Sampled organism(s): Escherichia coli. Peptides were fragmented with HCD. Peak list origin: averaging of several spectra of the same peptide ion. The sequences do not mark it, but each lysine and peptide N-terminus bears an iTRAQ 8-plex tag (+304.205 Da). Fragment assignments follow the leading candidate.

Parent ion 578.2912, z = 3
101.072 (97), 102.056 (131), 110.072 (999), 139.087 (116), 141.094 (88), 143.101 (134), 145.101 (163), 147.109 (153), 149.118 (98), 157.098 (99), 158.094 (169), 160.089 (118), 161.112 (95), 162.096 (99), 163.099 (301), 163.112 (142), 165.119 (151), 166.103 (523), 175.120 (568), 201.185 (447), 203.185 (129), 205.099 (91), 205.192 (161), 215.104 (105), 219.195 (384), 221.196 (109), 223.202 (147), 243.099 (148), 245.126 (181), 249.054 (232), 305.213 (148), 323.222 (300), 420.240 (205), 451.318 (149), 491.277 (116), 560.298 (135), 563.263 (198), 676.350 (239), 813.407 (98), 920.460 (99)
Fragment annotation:
ion	m/z
y1	175.120
y4	563.263
y5	676.350
y6	813.407
b1	420.240
b2	491.277
b6	920.460
y1-17	158.094
b3-18	560.298
imm(Q)	101.072
imm(E)	102.056
imm(H)	110.072
tag ion	305.213
Match: DASVNEHIEQMR (confidence 0.99)
Molecular formula: C64[13C]7H117N22[15N]O25S
Monoisotopic mass: 1731.8517 Da
Explained intensity: 40%
Bond coverage: 6 of 11
Protein match: UvrABC system protein B (uvrB, P0A8F8)
Species: Escherichia coli
Residues the ladder does not order: S3-E6, E9-M11